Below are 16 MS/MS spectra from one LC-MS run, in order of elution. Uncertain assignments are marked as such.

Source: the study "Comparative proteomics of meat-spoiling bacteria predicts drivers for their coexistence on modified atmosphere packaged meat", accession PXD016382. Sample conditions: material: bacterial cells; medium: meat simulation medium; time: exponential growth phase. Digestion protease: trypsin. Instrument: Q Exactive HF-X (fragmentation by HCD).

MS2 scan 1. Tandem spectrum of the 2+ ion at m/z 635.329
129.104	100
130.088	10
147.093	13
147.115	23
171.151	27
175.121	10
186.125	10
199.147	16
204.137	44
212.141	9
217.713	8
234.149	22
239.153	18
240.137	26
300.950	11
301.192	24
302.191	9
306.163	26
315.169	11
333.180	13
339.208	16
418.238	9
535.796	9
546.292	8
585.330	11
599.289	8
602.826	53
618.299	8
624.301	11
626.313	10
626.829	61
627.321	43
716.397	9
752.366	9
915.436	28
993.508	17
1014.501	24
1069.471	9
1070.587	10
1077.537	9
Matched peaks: y1 (147.115), y2 (204.137), y3 (333.180), y5 (546.292), y7 (716.397), y9 (993.508), y1-18 (129.104), y1-17 (130.088), y2-18 (186.125), y3-18 (315.169), b2-64 (212.141), prec-64^2 (602.826), prec-17^2 (626.313)
ID: KM[Oxidation]NYAVNVEGK picked at isotope +1
Assignment confidence: 99%
Share of listed intensity explained: 40%
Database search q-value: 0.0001
Measured neutral mass: 1268.643 Da (M+1 peak)

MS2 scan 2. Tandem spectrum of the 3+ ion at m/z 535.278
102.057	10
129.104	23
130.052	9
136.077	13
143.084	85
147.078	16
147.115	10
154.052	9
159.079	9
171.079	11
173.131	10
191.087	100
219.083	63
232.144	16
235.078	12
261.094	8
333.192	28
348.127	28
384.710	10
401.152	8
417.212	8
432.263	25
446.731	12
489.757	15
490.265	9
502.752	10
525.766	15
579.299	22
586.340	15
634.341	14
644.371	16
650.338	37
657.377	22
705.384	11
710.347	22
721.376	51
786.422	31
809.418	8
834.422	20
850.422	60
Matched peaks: y1 (147.115), y6 (644.371)
ID: KIEENN[Deamidated]ETPIEGTK picked at isotope +1
Assignment confidence: 15%
Next best: KIEENNETPIEGTK picked at isotope +2, probability 15%; KIEEN[Deamidated]NETPIEGTK picked at isotope +1, probability 15%; something unlisted, probability 55%
Measured neutral mass: 1602.812 Da (M+1 peak)

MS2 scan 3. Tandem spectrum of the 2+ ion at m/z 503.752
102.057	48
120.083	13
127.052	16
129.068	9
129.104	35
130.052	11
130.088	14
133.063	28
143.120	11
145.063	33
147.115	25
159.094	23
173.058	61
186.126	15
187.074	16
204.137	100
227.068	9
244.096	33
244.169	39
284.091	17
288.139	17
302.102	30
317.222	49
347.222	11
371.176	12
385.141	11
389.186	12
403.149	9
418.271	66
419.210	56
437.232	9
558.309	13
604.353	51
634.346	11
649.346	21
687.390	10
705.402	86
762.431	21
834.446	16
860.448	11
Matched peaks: y1 (147.115), y2 (204.137), y3 (317.222), y4 (418.271), y5 (604.353), y6 (705.402), y7 (834.446), b2 (173.058), b3 (302.102), b4 (403.149), y1-18 (129.104), y1-17 (130.088), y2-18 (186.126), y6-18 (687.390), y8-18^2 (437.232), b3-18 (284.091), b4-18 (385.141), a2 (145.063), int(GE) (187.074), int(TW) (288.139), int(TWT-18) (371.176), int(TWT) (389.186), imm E (102.057), imm W (159.094)
ID: N[Deamidated]GETWTIGK
Assignment confidence: 99%
Share of listed intensity explained: 71%
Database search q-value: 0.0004
Measured neutral mass: 1005.489 Da

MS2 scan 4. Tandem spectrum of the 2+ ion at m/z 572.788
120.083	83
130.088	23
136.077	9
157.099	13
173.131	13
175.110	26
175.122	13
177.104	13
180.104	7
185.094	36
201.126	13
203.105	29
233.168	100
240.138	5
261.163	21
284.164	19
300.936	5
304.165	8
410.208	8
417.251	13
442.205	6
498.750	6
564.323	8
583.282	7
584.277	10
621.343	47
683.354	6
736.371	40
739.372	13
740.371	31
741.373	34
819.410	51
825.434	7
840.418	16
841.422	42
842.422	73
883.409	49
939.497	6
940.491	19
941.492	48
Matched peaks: y1 (175.122), y2 (304.165), y3 (417.251), y4 (564.323), y5 (621.343), y6 (736.371), y7 (883.409), y7^2 (442.205), y8^2 (498.750), b2 (261.163), y7-64 (819.410), y7-64^2 (410.208), a2 (233.168), imm F (120.083)
ID: FIM[Oxidation]DGFIER picked at isotope +1
Assignment confidence: 99%
Share of listed intensity explained: 46%
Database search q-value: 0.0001
Measured neutral mass: 1143.561 Da (M+1 peak)

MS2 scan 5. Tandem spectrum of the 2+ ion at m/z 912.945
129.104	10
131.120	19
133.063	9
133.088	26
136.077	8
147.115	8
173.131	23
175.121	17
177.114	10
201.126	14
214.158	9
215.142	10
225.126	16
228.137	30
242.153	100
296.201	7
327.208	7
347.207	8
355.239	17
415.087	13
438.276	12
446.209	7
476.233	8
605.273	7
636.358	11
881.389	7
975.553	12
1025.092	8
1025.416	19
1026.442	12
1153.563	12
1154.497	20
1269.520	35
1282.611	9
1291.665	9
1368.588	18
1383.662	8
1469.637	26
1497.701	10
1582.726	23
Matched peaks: y1 (175.121), y3 (476.233), y4 (605.273), y6 (881.389), y9 (1154.497), y10 (1269.520), y11 (1368.588), y12 (1469.637), y13 (1582.726), b2 (242.153), b3 (355.239), b2-17 (225.126), b4-18 (438.276), a2 (214.158), int(TV-28) (173.131), int(TV) (201.126), int(LT) (215.142)
ID: IQLTVDEGSFEEWDR picked at isotope +1
Assignment confidence: 99%
Share of listed intensity explained: 57%
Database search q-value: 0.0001
Measured neutral mass: 1823.875 Da (M+1 peak)

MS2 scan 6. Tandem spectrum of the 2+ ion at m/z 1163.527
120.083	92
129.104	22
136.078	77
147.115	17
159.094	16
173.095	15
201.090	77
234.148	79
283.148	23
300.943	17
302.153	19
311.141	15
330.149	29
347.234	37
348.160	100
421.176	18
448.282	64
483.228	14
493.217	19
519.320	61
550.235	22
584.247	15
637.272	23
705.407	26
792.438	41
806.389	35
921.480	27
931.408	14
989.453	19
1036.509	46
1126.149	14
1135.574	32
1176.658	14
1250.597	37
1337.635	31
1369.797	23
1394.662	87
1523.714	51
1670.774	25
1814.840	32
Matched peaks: y1 (147.115), y2 (234.148), y3 (347.234), y4 (448.282), y5 (519.320), y6 (705.407), y7 (792.438), y8 (921.480), y9 (1036.509), y10 (1135.574), y11 (1250.597), y12 (1337.635), y13 (1394.662), y14 (1523.714), y15 (1670.774), y17 (1814.840), y18^2 (989.453), b2 (201.090), b3 (348.160), y1-18 (129.104), b3-18 (330.149), b4-18 (493.217), b5-18 (550.235), b6-18 (637.272), a2 (173.095), int(FY-28) (283.148), int(FY) (311.141), int(GSFE) (421.176), imm F (120.083), imm Y (136.078), imm W (159.094)
ID: EAFYGSFEGSDVDESWATISK picked at isotope +1
Assignment confidence: 99%
Share of listed intensity explained: 88%
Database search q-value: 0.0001
Measured neutral mass: 2325.039 Da (M+1 peak)

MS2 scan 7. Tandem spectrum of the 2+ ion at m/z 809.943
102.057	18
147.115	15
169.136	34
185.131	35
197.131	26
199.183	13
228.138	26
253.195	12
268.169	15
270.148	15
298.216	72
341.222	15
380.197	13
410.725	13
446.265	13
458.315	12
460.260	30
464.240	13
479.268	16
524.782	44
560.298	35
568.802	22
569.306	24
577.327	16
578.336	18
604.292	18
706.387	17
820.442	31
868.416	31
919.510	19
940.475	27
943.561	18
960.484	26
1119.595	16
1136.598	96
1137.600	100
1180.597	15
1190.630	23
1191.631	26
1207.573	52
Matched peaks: y1 (147.115), y7 (868.416), y10 (1207.573), y10^2 (604.292), b2 (185.131), b3 (298.216)
ID: LALLPNQPGC[Carbamidomethyl]YLMK picked at isotope +1
Assignment confidence: 80%
Next best: something unlisted, probability 20%
Measured neutral mass: 1617.871 Da (M+1 peak)

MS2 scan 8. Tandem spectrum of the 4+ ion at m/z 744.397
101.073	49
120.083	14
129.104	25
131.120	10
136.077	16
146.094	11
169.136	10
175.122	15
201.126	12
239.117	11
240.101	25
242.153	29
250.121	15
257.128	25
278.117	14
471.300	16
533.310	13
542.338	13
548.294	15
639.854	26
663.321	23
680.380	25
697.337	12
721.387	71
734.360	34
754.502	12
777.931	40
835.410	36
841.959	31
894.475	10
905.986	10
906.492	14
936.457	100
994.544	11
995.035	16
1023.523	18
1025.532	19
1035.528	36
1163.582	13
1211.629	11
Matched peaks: y1 (175.122), y4 (548.294), y5 (663.321), y6 (734.360), y7 (835.410), y8 (936.457), y9 (1035.528), y10 (1163.582), b11^2 (639.854), b12^2 (721.387), b13^2 (777.931), b14^2 (841.959), b15^2 (905.986), a2 (201.126), int(LQ) (242.153), int(QQ) (257.128), int(PHEVAY) (697.337), imm Q (101.073), imm F (120.083), imm Y (136.077), b15^2 M+1 (906.492)
ID: IDKFLQPHEVAYLQQQVTTADEMLR picked at isotope +1
Assignment confidence: 99%
Share of listed intensity explained: 69%
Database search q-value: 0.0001
Measured neutral mass: 2973.559 Da (M+1 peak)

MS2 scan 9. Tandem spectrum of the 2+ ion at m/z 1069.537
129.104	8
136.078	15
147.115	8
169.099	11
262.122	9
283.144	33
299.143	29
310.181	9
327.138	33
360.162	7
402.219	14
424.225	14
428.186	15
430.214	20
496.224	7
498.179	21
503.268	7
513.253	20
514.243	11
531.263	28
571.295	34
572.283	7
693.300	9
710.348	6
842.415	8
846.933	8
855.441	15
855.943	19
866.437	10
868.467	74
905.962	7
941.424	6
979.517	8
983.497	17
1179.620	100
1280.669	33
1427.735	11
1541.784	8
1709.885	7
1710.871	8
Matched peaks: y1 (147.115), y2 (310.181), y3 (424.225), y4 (571.295), y7 (868.467), y8 (983.497), y10 (1179.620), y11 (1280.669), y12 (1427.735), y13 (1541.784), y15 (1709.885), y15^2 (855.441), y16^2 (905.962), b2 (327.138), b3 (428.186), y1-18 (129.104), y15-17^2 (846.933), b6-17 (693.300), b8-17 (941.424), a2 (299.143), int(PA) (169.099), int(NF) (262.122), int(PAN) (283.144), int(PANF) (430.214), int(PANFT) (531.263), imm Y (136.078), y15^2 M+1 (855.943)
ID: YYTPANFTPVDPTVFNYK picked at isotope +1
Assignment confidence: 99%
Share of listed intensity explained: 81%
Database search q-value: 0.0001
Measured neutral mass: 2137.059 Da (M+1 peak)

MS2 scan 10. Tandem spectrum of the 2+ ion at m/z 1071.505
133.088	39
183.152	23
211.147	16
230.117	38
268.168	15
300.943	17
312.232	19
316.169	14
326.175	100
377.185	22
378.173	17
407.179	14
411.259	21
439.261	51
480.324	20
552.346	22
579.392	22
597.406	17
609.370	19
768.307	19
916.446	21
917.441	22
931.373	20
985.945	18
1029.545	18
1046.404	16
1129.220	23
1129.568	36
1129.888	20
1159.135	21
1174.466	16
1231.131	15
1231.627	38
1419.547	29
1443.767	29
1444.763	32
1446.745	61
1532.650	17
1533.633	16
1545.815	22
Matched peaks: y7 (768.307), y8 (931.373), y9 (1046.404), y10 (1174.466), y12 (1419.547), y13 (1532.650), y17^2 (985.945), b3 (268.168), b6 (609.370)
ID: GIPLDIINMQDYGMM[Oxidation]NGDK picked at isotope +1
Assignment confidence: 50%
Next best: GIPLDIINMQDYGM[Oxidation]MNGDK picked at isotope +1, probability 35%
Measured neutral mass: 2140.995 Da (M+1 peak)

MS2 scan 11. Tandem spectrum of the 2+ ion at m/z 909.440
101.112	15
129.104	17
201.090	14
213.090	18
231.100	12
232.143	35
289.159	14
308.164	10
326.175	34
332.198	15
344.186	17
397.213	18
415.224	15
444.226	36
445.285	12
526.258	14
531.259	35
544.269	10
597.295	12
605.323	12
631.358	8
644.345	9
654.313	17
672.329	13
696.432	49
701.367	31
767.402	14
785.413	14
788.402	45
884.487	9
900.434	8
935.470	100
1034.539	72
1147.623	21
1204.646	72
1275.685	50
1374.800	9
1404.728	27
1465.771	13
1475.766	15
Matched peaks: y5 (605.323), y11^2 (672.329), y6-17 (701.367)
ID: QDETDFSYLIEESKI picked at isotope +1
Assignment confidence: 55%
Next best: something unlisted, probability 45%
Measured neutral mass: 1816.865 Da (M+1 peak)

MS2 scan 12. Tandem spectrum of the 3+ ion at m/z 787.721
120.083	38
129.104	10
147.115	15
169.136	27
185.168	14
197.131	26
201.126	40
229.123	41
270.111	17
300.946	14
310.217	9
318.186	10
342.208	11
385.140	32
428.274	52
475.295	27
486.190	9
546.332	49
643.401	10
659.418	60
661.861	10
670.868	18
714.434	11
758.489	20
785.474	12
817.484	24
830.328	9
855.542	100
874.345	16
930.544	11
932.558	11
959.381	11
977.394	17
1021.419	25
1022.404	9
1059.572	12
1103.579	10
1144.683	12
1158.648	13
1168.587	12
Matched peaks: y1 (147.115), y5 (475.295), y6 (546.332), y7 (659.418), y8 (758.489), y9 (855.542), y9^2 (428.274), y14^2 (670.868), b2 (229.123), b3 (342.208), b8 (1021.419), y1-18 (129.104), y14-18^2 (661.861), a2 (201.126), int(PV-28) (169.136), int(PV) (197.131), int(PGD) (270.111), int(PVI) (310.217), int(PGDD) (385.140), int(PGDDT) (486.190), imm F (120.083)
ID: DLLTEYDFPGDDTPVIAGSALK with an aluminium ion in place of three protons (+23.958 Da) (unlocalised)
Assignment confidence: 40%
Next best: something unlisted, probability 60%
Measured neutral mass: 2360.141 Da

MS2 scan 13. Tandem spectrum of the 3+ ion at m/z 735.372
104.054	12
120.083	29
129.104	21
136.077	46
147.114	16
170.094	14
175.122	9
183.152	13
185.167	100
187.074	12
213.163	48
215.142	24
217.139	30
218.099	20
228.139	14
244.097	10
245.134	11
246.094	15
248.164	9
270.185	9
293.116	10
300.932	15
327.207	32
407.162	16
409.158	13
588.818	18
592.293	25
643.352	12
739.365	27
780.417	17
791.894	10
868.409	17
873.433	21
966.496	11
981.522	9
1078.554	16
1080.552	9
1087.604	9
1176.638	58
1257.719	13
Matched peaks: y1 (147.114), y2 (248.164), y5 (643.352), y6 (780.417), y7 (966.496), y9 (1176.638), y9^2 (588.818), y12^2 (791.894), y13^2 (873.433), b2 (213.163), b3 (327.207), y1-18 (129.104), a2 (185.167), int(NM-28) (218.099), int(LN) (228.139), int(EN) (244.097), int(NM) (246.094), int(YE) (293.116), int(YEN) (407.162), int(NMY) (409.158), imm M (104.054), imm F (120.083), imm Y (136.077)
ID: VLNMYENYPLWHTFFTK picked at isotope +1
Assignment confidence: 99%
Share of listed intensity explained: 68%
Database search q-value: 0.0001
Measured neutral mass: 2203.094 Da (M+1 peak)

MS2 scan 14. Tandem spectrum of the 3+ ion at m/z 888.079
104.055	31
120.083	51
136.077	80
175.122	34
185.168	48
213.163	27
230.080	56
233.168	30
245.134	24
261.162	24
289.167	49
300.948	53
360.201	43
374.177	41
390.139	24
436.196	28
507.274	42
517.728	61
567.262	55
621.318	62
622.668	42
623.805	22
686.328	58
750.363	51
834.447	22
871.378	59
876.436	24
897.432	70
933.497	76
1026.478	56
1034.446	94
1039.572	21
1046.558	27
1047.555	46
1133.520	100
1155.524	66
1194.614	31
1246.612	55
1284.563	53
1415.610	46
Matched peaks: y1 (175.122), y2 (289.167), y3 (360.201), y4 (507.274), y5 (621.318), y6 (750.363), y7 (897.432), y8 (1026.478), y9 (1155.524), y10 (1284.563), y11 (1415.610), b8 (871.378), b8^2 (436.196), b9 (1034.446), b9^2 (517.728), b10 (1133.520), b10^2 (567.262), b11 (1246.612), b11^2 (623.805), int(VI-28) (185.168), int(VI) (213.163), int(IM) (245.134), int(IME) (374.177), int(MEE) (390.139), imm M (104.055), imm F (120.083), imm Y (136.077)
ID: DDRAPNMAYVIMEEEFENFANR picked at isotope +1
Assignment confidence: 99%
Share of listed intensity explained: 73%
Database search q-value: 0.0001
Measured neutral mass: 2661.215 Da (M+1 peak)

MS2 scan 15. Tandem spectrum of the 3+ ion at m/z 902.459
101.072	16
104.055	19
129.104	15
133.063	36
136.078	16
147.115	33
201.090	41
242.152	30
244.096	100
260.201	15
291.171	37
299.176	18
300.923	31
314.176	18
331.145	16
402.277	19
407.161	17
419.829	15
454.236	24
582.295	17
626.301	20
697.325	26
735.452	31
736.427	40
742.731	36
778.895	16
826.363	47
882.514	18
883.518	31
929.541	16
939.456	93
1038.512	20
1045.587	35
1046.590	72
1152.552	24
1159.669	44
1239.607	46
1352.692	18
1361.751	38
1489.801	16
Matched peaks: y1 (147.115), y3 (291.171), y4 (454.236), y5 (582.295), y6 (697.325), y7 (826.363), y8 (939.456), y9 (1038.512), y11 (1239.607), y12 (1352.692), b2 (244.096), b3 (407.161), y1-18 (129.104), int(LQ) (242.152), imm Q (101.072), imm M (104.055), imm Y (136.078)
ID: DQYGTTVLQTMLLSNVLEDQYGSK picked at isotope +2
Assignment confidence: 98%
Share of listed intensity explained: 47%
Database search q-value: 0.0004
Measured neutral mass: 2704.355 Da (M+2 peak)

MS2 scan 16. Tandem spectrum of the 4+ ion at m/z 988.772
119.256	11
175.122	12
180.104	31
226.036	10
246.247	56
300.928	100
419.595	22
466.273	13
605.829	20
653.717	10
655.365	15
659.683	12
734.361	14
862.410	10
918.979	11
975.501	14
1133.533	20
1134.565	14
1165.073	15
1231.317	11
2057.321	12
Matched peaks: y1 (175.122), y9 (1133.533), y14^2 (862.410), y16^2 (975.501), b11^2 (605.829), b12^2 (655.365)
ID: LM[Oxidation]NAGIRPINNVVDVTNYILLEYGQPLHAFDYDR picked at isotope +2
Assignment confidence: 45%
Next best: LM[Oxidation]NAGIRPINNVVDVTN[Deamidated]YILLEYGQPLHAFDYDR picked at isotope +1, probability 10%; something unlisted, probability 45%
Measured neutral mass: 3951.059 Da (M+2 peak)